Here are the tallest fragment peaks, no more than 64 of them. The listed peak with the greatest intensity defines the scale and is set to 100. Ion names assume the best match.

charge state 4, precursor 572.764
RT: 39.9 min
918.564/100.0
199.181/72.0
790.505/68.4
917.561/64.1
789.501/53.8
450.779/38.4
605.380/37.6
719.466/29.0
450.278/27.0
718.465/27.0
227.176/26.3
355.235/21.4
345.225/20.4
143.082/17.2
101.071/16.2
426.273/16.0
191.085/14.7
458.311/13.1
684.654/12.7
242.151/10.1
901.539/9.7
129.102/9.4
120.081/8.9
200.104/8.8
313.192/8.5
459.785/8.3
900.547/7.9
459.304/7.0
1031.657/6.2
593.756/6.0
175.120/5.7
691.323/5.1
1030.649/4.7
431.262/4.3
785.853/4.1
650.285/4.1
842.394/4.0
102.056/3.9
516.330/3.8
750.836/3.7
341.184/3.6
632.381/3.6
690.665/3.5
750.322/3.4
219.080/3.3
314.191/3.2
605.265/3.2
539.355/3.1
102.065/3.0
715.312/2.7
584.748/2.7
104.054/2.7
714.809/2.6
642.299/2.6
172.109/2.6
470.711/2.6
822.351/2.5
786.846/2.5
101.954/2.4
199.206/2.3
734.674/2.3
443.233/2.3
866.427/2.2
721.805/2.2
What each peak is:
431.262,y5
593.756,y12^2+
650.285,y13^2+
714.809,y14^2+
750.322,y15^2+
785.853,y16^2+
842.394,y17^2+
690.665,y20^3+
219.080,b2
605.265,b5
129.102,y1-H2O
443.233,y10-NH3^2+
584.748,y12-H2O^2+
191.085,a2
102.056,imm E
104.054,imm M
715.312,y14^2+ isotope
Suggested sequence: SMEEKLAAEIMDAANNTGGAVK and a calcium ion in place of two protons (+37.947 Da), position not fixed by the fragments
Confidence in the match: 40%

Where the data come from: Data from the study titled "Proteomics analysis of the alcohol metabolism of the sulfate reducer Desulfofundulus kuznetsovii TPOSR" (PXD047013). The biological material was derived from Desulfofundulus sp. TPOSR. Sample details: strain: TPOSR (DSM 110707); genome: GCF_011393055.1; material: cells; treatment: lactate (20 mM) as electron donor; time: mid-exponential phase. Protease used: trypsin. The spectra come from Orbitrap Exploris 480, and fragmentation was by HCD.